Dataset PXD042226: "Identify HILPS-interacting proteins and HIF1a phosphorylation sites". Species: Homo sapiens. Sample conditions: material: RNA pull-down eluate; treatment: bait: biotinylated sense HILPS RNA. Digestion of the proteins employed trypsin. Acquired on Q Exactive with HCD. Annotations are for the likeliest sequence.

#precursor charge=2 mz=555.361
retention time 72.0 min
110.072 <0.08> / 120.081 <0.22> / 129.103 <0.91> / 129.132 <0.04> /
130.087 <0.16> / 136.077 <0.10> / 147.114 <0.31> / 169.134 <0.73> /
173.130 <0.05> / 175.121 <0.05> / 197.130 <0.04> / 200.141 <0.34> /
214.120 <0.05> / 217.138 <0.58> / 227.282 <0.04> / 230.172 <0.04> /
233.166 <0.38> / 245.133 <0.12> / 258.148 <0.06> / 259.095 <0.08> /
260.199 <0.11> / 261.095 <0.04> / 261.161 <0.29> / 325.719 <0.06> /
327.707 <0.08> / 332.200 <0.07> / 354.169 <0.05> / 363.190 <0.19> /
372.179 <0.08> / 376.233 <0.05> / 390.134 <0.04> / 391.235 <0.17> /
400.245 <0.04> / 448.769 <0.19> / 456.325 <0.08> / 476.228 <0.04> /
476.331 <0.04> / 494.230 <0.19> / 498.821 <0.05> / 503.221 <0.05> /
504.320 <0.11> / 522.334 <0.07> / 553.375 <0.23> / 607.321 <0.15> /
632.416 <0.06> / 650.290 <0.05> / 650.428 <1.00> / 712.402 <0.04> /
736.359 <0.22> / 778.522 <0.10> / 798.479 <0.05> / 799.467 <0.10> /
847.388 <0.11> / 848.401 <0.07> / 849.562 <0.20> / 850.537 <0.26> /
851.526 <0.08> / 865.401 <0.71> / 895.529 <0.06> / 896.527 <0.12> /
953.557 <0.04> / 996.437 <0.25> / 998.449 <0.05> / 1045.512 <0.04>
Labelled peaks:
147.11 → y1
260.20 → y2
456.33 → y4
553.38 → y5
650.43 → y6
325.72 → y6^2
778.52 → y7
849.56 → y8
498.82 → y9^2
261.16 → b2
332.20 → b3
327.71 → b6^2
376.23 → b7^2
850.54 → b8
129.10 → y1-18
130.09 → y1-17
233.17 → a2
391.24 → int PPPV
504.32 → int PPPVI
120.08 → imm F
Ranking:
* LFAKPPPVIK (near certain)
Modified residues: none | Chemical formula: C56H92N12O11 | Calculated monoisotopic mass: 1108.7009 Da | Share of listed intensity explained: 46% | Bonds covered: 9 of 9 | From protein: Probable ATP-dependent RNA helicase DHX37 (DHX37, Q8IY37) | Residues: 422-431 | Residues the ladder does not order: none